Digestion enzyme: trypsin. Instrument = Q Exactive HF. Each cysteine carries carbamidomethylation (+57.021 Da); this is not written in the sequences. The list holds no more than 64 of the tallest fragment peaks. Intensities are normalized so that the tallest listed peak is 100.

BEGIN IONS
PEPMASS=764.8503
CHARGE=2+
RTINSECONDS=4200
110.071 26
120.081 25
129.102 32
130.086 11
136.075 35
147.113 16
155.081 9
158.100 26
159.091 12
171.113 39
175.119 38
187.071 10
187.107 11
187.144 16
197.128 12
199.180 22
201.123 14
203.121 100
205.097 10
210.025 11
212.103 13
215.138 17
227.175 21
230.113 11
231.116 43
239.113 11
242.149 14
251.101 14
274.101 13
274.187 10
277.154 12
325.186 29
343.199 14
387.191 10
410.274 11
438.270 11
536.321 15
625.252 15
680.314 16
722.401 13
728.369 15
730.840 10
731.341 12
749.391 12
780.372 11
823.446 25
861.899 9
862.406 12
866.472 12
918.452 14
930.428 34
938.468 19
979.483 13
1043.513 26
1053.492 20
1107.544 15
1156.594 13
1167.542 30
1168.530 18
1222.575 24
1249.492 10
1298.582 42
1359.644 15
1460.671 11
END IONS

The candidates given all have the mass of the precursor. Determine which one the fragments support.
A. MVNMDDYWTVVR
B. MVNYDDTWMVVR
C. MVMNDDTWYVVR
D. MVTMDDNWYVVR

Option C.

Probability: 0.99
Fragment matches: 203.12: a2+ | 231.12: b2+ | 1298.58: y10+ | 175.12: y1+ | 136.08: immonium Y | 1167.54: y9+ | 823.45: y6+ | 1053.49: y8+ | 938.47: y7+ | 536.32: y4+ | 722.40: y5+ | 159.09: immonium W | 274.19: y2+
Probably co-isolated: LGATIIYVTHDQTEAMTLGTR (3+), giving 171.11: b2+ | 242.15: b3+ | 343.20: b4+ | 979.48: y9+ | 1107.54: y10+ | 1222.58: y11+ | 1460.67: y13+